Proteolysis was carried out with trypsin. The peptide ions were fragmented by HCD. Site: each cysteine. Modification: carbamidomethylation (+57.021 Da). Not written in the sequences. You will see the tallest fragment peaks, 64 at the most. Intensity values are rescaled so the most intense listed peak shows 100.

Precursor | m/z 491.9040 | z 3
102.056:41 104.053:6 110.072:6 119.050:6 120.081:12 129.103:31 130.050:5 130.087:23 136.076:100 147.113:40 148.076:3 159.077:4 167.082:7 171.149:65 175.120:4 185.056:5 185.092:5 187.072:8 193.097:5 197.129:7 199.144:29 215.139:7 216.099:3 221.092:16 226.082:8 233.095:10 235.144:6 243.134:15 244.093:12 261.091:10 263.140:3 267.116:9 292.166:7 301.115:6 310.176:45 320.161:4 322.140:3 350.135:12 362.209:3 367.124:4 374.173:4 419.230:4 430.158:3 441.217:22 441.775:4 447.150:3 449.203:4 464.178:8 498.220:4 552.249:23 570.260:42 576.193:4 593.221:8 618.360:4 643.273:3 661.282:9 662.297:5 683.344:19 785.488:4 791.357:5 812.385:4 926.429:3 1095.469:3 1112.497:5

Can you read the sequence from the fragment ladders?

Converting the precursor at m/z 491.9040 (3+) to neutral mass gives 1472.690 Da.

y series, reading in from the C-terminus, initial value water plus a proton (19.018):
y1 147.113: +128.095 = K
y2 310.176: +163.063 = Y
y3 441.217: +131.041 = M
y4 570.260: +129.043 = E
y5 683.344: +113.084 = L/I
y6 812.385: +129.041 = E
y7 926.429: +114.044 = N
y(n) 1112.497: +186.068 = a gap that may be W, or A + D, or E + G (this step gives no order)
Whole peptide (MH+) minus the last y ion: 361.20 = a gap of unknown composition

Start at 1.007 (a proton) and follow the b series from the N-terminus:
b2 199.144: +198.137 = maybe V + V
b3 362.209: +163.065 = Y
b4 419.230: +57.021 = G
b(n) 791.357: +372.127 = a gap of unknown composition

Joining the ladders at b 419.230 and y 926.429: 129.05 = E

Together the steps give [198.137]YGENELEMYK, with each open stretch written as its mass. Read L as L or I.

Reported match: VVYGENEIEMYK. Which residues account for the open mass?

VV weighs 198.137, for the gap of 198.137.
Its calculated mass is 1472.686 Da, and the precursor gives 1472.690.

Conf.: 0.99
Peak annotations: 102.06 Imm-E | 104.05 Imm-M | 129.10 y1-H2O+ | 130.09 y1-NH3+ | 136.08 Imm-Y | 147.11 y1+ | 159.08 internal-GE-CO | 171.15 a2+ | 187.07 internal-GE | 193.10 internal-YG-CO | 199.14 b2+ | 215.14 internal-EI-CO | 216.10 internal-EN-CO | 221.09 internal-YG | 226.08 internal-EN-H2O | 233.10 internal-EM-CO | 235.14 internal-VY-CO | 243.13 internal-EI | 244.09 internal-EN | 261.09 internal-EM | 263.14 internal-VY | 292.17 y2-H2O+ | 301.12 internal-GEN | 310.18 y2+ | 320.16 internal-VYG | 350.14 internal-YGE | 362.21 b3+ | 374.17 internal-IEM | 419.23 b4+ | 430.16 internal-GENE | 441.22 y3+ | 449.20 internal-VYGE | 464.18 internal-YGEN | 552.25 y4-H2O+ | 570.26 y4+ | 683.34 y5+ | 791.36 b7+ | 812.39 y6+ | 926.43 y7+ | 1095.47 y9-NH3+ | 1112.50 y9+